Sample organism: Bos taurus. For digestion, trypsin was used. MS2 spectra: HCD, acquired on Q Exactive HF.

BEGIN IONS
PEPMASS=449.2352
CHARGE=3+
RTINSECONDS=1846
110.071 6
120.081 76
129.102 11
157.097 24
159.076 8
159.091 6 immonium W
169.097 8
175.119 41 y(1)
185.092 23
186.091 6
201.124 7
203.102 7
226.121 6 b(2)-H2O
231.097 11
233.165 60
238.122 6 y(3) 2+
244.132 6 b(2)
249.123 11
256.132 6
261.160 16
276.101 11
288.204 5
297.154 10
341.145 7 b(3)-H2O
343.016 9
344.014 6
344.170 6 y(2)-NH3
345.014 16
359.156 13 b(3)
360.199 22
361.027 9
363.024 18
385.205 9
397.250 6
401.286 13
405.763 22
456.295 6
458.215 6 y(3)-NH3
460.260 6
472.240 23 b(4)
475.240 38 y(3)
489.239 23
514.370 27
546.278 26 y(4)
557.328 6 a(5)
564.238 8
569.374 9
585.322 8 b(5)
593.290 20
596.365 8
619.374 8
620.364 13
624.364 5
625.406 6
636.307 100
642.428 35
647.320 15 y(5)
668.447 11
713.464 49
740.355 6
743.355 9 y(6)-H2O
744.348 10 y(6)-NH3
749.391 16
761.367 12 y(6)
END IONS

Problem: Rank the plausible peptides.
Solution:
1. DKDLINTANWR - almost certain
Probable co-eluting peptide: SPAQILLR, charge 2, m/z 449.28; its peaks: b(2) 185.09, y(2) 288.20, y(3) 401.29, y(4) 514.37, y(5) 642.43, y(6) 713.46